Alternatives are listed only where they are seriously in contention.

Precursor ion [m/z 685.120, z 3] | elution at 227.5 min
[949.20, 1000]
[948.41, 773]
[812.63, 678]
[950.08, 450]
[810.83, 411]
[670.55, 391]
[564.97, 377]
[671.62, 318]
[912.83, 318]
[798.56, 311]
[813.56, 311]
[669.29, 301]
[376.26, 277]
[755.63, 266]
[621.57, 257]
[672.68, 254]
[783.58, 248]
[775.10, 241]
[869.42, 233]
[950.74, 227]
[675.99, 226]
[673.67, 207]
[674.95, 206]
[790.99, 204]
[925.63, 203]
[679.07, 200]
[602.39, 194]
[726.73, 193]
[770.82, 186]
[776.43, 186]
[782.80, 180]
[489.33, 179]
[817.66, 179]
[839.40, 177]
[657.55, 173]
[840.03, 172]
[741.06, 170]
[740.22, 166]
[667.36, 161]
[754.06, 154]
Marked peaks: {"376.26": "y1", "489.33": "y2", "564.97": "b8^2+", "602.39": "y3", "621.57": "b9^2+", "726.73": "b11^2+", "812.63": "y5", "813.56": "y5 13C", "840.03": "b13^2+", "869.42": "y13^2+", "925.63": "y6"}
Candidate peptides:
#1 (+229.16)-SLLQSITRLPIILK(+229.16), confident, 99%
Mods: a TMT 6/10/11-plex tag on the N-terminus and a TMT 6/10/11-plex tag on K14 | Molecular formula: C90[13C]8H175N21[15N]2O23 | Monoisotopic mass: 2052.3440 Da | Intensity explained: 27% | Bonds covered: 6 of 13 | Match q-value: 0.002 | Source protein: 2-Hydroxyacid oxidase 2 (Hao2, Q07523) | Residues whose order the peaks leave open: L2-R8, P10-I11

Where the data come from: The sample is from Rattus norvegicus. Recorded for this sample: strain: Han Wistar (RjHan:WI); time: 12 weeks on diet; diet: CDAA and CSAA animals mixed in one TMT plex. Protein digestion was performed with trypsin. Acquisition details: instrument Orbitrap Fusion Lumos, fragmentation CID. Fragment m/z values are accurate only to about 0.5.